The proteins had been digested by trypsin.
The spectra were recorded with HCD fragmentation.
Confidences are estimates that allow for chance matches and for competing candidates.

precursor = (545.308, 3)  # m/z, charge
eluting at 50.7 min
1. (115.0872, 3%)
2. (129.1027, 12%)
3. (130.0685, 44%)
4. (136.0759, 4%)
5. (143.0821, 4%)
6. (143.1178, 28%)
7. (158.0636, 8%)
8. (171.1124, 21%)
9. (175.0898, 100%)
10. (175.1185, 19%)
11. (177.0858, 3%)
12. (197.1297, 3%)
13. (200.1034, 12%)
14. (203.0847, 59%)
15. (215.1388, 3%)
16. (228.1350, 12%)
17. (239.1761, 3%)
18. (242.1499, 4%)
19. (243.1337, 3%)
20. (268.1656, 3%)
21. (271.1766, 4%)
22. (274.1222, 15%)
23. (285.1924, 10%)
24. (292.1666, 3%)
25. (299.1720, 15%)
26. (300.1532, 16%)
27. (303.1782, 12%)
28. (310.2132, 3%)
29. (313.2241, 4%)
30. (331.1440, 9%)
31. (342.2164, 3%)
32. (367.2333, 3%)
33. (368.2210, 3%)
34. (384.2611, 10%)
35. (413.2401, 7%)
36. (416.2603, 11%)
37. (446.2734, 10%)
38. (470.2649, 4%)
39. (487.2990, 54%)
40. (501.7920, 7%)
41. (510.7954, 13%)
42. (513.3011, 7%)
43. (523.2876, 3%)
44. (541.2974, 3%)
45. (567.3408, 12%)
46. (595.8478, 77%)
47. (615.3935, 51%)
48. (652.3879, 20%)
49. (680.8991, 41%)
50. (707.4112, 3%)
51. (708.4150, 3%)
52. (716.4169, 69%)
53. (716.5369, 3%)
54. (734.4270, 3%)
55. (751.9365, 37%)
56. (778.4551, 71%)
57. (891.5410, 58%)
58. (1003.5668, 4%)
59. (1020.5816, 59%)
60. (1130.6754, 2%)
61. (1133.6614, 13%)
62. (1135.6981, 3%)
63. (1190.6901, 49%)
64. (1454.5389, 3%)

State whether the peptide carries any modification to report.
No modifications to list.

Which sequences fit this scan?
1) MAAGIGLELYKAIQR, secure

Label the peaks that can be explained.
115.09 is internal AA-28, 136.08 is Y immonium, 143.08 is internal AA, 143.12 is internal GI-28, 171.11 is internal GI, 175.09 is a2, 175.12 is y1, 200.10 is internal AAG, 203.08 is b2, 215.14 is internal LE-28, 228.14 is internal GIG, 242.15 is internal IQ, 243.13 is internal LE, 274.12 is b3, 292.17 is internal YK, 299.17 is internal AGIG, 300.15 is internal GLE, 303.18 is y2, 313.22 is internal KAI, 331.14 is b4, 413.24 is internal IGLE, 416.26 is y3, 446.27 is y7^2, 487.30 is y4, 501.79 is y8-18^2, 510.80 is y8^2, 567.34 is y9^2, 595.85 is y10^2, 615.39 is y5, 652.39 is y11^2, 680.90 is y12^2, 707.41 is y13-18^2, 716.42 is y13^2, 751.94 is y14^2, 778.46 is y6, 891.54 is y7, 1003.57 is y8-17, 1020.58 is y8, 1133.66 is y9, 1190.69 is y10

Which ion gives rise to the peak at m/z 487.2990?
That peak, m/z 487.2990, is y4: the last 4 residues (AIQR), charge 1+.

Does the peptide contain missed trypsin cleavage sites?
Uncut after K11; total 1.